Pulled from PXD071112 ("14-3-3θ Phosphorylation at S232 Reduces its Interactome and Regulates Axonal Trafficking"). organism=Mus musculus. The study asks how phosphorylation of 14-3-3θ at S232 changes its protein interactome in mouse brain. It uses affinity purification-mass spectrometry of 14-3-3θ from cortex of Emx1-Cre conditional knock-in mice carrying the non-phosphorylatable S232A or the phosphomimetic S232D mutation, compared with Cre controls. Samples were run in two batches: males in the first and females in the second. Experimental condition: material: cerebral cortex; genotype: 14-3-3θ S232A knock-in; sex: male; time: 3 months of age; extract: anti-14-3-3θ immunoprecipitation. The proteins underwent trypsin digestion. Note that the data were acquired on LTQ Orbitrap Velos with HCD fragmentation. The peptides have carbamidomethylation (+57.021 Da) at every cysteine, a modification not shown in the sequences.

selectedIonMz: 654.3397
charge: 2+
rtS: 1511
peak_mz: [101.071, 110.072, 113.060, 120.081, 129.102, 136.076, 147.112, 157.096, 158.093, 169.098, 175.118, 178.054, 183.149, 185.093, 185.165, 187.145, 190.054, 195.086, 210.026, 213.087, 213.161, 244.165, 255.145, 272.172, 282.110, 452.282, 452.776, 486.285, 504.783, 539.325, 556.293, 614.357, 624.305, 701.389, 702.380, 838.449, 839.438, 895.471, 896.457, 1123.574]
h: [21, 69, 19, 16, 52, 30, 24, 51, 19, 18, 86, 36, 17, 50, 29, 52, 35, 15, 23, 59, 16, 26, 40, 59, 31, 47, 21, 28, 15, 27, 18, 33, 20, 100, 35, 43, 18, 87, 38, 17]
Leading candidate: SPDLGHSTQIPR
Confidence: 0.99
Modifications: none; Molecular formula: C55H90N18O19; Calculated monoisotopic mass: 1306.6630 Da; Mass error: +1.4 ppm; Intensity explained: 56%; Protein match: Phosphofurin acidic cluster sorting protein 1 (Pacs1, Q8K212); Organism: Mus musculus; Stretches of unproven order: S1-P2, T8-I10
Ion assignments:
175.118 → y_1
272.172 → y_2
614.357 → y_5
701.389 → y_6
838.449 → y_7
895.471 → y_8
504.783 → y_9^2
1123.574 → y_10
185.093 → b_2
158.093 → y_1-NH3
255.145 → y_2-NH3
282.110 → b_3-H2O
157.096 → a_2
195.086 → GH internal
213.087 → PD internal
101.071 → imm(Q)
110.072 → imm(H)
839.438 → y_7 isotope